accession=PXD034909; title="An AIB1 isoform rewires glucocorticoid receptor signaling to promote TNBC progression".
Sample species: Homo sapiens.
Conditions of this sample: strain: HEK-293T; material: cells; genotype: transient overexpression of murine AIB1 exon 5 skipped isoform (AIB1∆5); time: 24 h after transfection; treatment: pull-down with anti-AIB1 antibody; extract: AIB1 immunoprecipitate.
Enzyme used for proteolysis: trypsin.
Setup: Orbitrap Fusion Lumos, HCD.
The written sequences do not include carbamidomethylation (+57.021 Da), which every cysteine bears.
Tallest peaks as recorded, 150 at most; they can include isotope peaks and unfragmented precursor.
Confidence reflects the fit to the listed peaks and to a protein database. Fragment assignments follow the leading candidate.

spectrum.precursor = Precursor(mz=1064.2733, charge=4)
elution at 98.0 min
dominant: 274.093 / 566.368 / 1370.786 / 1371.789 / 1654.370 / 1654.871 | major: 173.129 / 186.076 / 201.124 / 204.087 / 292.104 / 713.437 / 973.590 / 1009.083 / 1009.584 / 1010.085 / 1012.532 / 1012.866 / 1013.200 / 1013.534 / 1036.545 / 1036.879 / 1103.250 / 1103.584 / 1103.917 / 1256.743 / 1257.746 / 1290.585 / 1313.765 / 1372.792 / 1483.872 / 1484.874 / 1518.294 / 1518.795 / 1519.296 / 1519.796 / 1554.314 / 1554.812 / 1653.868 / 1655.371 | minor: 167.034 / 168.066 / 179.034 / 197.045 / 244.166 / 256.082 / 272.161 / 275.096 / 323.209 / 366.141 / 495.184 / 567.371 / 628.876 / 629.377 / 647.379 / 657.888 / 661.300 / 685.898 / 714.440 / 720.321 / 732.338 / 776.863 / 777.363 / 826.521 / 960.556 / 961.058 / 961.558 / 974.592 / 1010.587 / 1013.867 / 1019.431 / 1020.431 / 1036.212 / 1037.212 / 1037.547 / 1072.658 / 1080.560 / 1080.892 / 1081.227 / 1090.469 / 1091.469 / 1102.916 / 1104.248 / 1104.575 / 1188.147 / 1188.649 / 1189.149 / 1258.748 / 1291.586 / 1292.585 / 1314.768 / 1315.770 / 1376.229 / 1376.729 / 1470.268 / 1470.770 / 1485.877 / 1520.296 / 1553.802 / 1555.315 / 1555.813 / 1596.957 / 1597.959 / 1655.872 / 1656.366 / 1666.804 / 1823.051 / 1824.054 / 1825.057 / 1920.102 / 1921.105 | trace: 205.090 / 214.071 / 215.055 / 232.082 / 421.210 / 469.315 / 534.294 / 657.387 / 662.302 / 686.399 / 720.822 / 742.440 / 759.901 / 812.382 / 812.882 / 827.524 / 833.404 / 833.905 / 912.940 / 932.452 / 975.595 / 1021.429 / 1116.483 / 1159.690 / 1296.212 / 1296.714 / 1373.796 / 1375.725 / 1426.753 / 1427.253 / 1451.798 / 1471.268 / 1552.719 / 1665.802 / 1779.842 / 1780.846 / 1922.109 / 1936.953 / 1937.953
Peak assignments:
  244.166 y2
  469.315 y4
  566.368 y5
  713.437 y6
  826.521 y7
  973.590 y8
  1072.658 y9
  1159.690 y10
  1256.743 y11
  628.876 y11^2
  1313.765 y12
  657.387 y12^2
  1370.786 y13
  685.898 y13^2
  1483.872 y14
  742.440 y14^2
  1596.957 y15
  1823.051 y17
  1920.102 y18
  960.556 y18^2
  1009.083 y19^2
  1188.147 y22^2
  1375.725 y25^2
  1518.294 y28^2
  1012.532 y28^3
  1553.802 y29^2
  1036.212 y29^3
  201.124 b2
  272.161 b3
  932.452 b9
  1290.585 b12
  1936.953 b18
  173.129 a2
  168.066 HexNAc-2H2O
  186.076 HexNAc-H2O
  204.087 HexNAc
  274.093 NeuAc-H2O
  292.104 NeuAc
  366.141 HexHexNAc
  1102.916 Y0^3
  1653.868 Y0^2
  323.209 int PPK
  421.210 int PPPE
  534.294 int PPPEL
  647.379 int PPPELL
  661.300 int PSTCSK
  205.090 HexNAc isotope
  275.096 NeuAc-H2O isotope
  567.371 y5 isotope
  629.377 y11^2 isotope
  657.888 y12^2 isotope
  662.302 int PSTCSK isotope
  686.399 y13^2 isotope
  714.440 y6 isotope
  827.524 y7 isotope
  961.058 y18^2 isotope
  961.558 y18^2 2nd isotope
  974.592 y8 isotope
  975.595 y8 2nd isotope
  1009.584 y19^2 isotope
  1010.085 y19^2 2nd isotope
  1010.587 y19^2 3rd isotope
  1012.866 y28^3 isotope
  1013.200 y28^3 2nd isotope
  1013.534 y28^3 3rd isotope
  1036.545 y29^3 isotope
  1036.879 y29^3 2nd isotope
  1037.212 y29^3 3rd isotope
  1103.250 Y0^3 isotope
  1103.584 Y0^3 2nd isotope
  1103.917 Y0^3 3rd isotope
  1188.649 y22^2 isotope
  1189.149 y22^2 2nd isotope
  1257.746 y11 isotope
  1258.748 y11 2nd isotope
  1291.586 b12 isotope
  1292.585 b12 2nd isotope
  1314.768 y12 isotope
  1315.770 y12 2nd isotope
  1371.789 y13 isotope
  1372.792 y13 2nd isotope
  1373.796 y13 3rd isotope
  1376.229 y25^2 isotope
  1376.729 y25^2 2nd isotope
  1484.874 y14 isotope
  1485.877 y14 2nd isotope
  1518.795 y28^2 isotope
  1519.296 y28^2 2nd isotope
  1519.796 y28^2 3rd isotope
  1554.314 y29^2 isotope
  1554.812 y29^2 2nd isotope
  1555.315 y29^2 3rd isotope
  1597.959 y15 isotope
  1654.370 Y0^2 isotope
  1654.871 Y0^2 2nd isotope
  1655.371 Y0^2 3rd isotope
  1824.054 y17 isotope
  1825.057 y17 2nd isotope
  1921.105 y18 isotope
  1922.109 y18 2nd isotope
  1937.953 b18 isotope
Top candidate: TVAPSTCSKPTCPPPELLGGPSVFIFPPKPK plus O-linked sugar of composition HexNAc1Hex1NeuAc2 (+947.323 Da), site not determined (fairly high, 90%)
Neutral mass: 4253.064 Da